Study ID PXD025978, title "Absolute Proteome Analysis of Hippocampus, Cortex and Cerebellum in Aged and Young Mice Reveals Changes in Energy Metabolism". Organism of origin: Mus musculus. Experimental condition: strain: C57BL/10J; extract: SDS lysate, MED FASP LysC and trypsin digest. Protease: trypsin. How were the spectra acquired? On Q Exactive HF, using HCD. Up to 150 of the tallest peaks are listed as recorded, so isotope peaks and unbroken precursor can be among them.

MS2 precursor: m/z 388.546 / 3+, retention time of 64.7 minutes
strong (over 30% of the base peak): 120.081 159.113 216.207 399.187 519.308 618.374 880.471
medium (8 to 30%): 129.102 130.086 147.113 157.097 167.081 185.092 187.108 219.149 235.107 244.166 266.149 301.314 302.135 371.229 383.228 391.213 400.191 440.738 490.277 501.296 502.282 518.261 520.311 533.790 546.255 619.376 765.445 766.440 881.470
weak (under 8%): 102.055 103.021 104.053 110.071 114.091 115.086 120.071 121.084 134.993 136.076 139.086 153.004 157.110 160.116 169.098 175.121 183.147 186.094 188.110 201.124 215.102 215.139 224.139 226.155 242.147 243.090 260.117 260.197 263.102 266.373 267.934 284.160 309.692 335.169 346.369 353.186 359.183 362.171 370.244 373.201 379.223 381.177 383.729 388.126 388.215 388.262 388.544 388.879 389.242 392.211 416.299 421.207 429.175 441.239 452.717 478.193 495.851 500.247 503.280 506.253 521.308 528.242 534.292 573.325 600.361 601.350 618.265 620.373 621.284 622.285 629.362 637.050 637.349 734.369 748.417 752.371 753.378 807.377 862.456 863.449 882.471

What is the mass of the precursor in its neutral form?
Taking the proton mass 1.00728 off the m/z and then multiplying by 3 gives 1162.616 Da.

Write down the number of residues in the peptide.
Its length is 10 residues.

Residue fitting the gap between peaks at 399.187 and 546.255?
The separation is 147.068, consistent with phenylalanine (F) at residue mass 147.068.

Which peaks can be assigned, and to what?
147.11 -> y1+ +K, 260.20 -> y2+ +L, 416.30 -> y3+ +R, 519.31 -> y4+ +C, 618.37 -> y5+ +V, 309.69 -> y5++, 765.45 -> y6+ +F, 383.23 -> y6++, 880.47 -> y7+ +D, 440.74 -> y7++, 490.28 -> y8++ +V, 533.79 -> y9++ +S, 185.09 -> b2+ +PS, 284.16 -> b3+ +V, 399.19 -> b4+ +D, 546.26 -> b5+ +F, 452.72 -> b8++ +VCR, 129.10 -> y1-H2O+, 130.09 -> y1-NH3+, 501.30 -> y4-H2O+, 502.28 -> y4-NH3+, 601.35 -> y5-NH3+, 748.42 -> y6-NH3+, 862.46 -> y7-H2O+, 863.45 -> y7-NH3+, 167.08 -> b2-H2O+, 266.15 -> b3-H2O+, 381.18 -> b4-H2O+, 528.24 -> b5-H2O+, 157.10 -> a2+, 518.26 -> a5+, 388.54 -> precursor+++, 159.11 -> internal-SV-CO, 169.10 -> internal-SV-H2O, 187.11 -> internal-SV, 215.10 -> internal-VD, 235.11 -> internal-DF-CO, 260.12 -> internal-CR, 263.10 -> internal-DF, 302.14 -> internal-SVD, 359.18 -> internal-VCR, 362.17 -> internal-VDF, 373.20 -> internal-CRL, 506.25 -> internal-FVCR, 120.08 -> imm F, 121.08 -> imm F isotope, 160.12 -> internal-SV-CO isotope, 186.09 -> b2+ isotope, 188.11 -> internal-SV isotope, 383.73 -> y6++ isotope, 388.88 -> precursor+++ isotope, 400.19 -> b4+ isotope, 441.24 -> y7++ isotope, 503.28 -> y4-NH3+ isotope, 520.31 -> y4+ isotope, 534.29 -> y9++ isotope, 619.38 -> y5+ isotope, 881.47 -> y7+ isotope, 882.47 -> y7+ 2nd isotope

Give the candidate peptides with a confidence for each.
* PSVDFVCRLK (99%)

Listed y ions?
y1, y2, y3, y4, y5, y6, y7, y8 and y9.